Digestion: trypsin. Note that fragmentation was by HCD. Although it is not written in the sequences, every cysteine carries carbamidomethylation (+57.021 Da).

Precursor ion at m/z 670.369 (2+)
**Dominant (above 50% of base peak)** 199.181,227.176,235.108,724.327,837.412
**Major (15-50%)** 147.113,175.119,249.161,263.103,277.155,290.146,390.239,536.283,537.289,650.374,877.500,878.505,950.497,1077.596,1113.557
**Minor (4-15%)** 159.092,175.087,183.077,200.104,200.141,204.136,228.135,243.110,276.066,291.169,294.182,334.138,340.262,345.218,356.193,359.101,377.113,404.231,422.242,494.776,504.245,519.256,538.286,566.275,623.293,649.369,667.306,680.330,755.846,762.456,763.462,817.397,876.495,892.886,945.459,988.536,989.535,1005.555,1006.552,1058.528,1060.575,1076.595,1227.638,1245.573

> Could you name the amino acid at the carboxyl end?
Arginine, R.

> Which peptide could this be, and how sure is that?
  ILYILGYVDDR (prob. 99%)

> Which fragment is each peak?
175.12 = y1, 290.15 = y2, 504.25 = y4, 667.31 = y5, 724.33 = y6, 837.41 = y7, 950.50 = y8, 1113.56 = y9, 227.18 = b2, 390.24 = b3, 199.18 = a2, 249.16 = int(LY-CO), 277.16 = int(LY)

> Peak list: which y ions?
y1, y2, y4, y5, y6, y7, y8 and y9.